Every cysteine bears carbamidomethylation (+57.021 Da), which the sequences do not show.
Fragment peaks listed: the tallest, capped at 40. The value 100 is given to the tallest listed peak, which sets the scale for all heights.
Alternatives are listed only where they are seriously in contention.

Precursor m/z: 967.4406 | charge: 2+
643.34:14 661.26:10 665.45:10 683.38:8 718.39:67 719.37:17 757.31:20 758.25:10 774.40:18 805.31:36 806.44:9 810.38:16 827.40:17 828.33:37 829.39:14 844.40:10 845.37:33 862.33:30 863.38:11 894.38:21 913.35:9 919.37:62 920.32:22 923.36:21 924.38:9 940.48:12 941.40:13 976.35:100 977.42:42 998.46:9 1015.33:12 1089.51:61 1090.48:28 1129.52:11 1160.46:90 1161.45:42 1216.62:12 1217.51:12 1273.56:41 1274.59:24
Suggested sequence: NACDSIIAIGGGSPQDCAK - 90%
Mods: only the fixed ones; Calculated monoisotopic mass: 1932.8670 Da; Precursor mass error: -0.2 ppm; Share of listed intensity explained: 89%; Backbone bonds with an ion: 8 of 18; From protein: Alcohol dehydrogenase 4 (TCDM_02375, V5BRQ8); Residues: 96-114; Species: Trypanosoma cruzi
Peak annotations:
b_6 661.26
y_6 718.39
y_6 iso1 719.37
b_7-NH3 757.31
b_7-NH3 iso1 758.25
b_7 774.40
y_7 805.31
y_7 iso1 806.44
b_8-H2O 827.40
b_8-NH3 828.33
b_8-NH3 iso1 829.39
b_8 845.37
y_8 862.33
y_8 iso1 863.38
y_9 919.37
y_9 iso1 920.32
b_9-H2O 940.48
b_9-NH3 941.40
y_10 976.35
y_10 iso1 977.42
b_10-NH3 998.46
b_10 1015.33
y_11 1089.51
y_11 iso1 1090.48
b_12 1129.52
y_12 1160.46
y_12 iso1 1161.45
b_13 1216.62
b_13 iso1 1217.51
y_13 1273.56
y_13 iso1 1274.59

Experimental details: The biological material was derived from Trypanosoma cruzi Dm28c. The sample: strain: Dm28c; genotype: wild type. Digestion protease: trypsin. Source instrument: LTQ Orbitrap XL ETD. Fragments were measured at unit resolution, so match them within 0.5 m/z.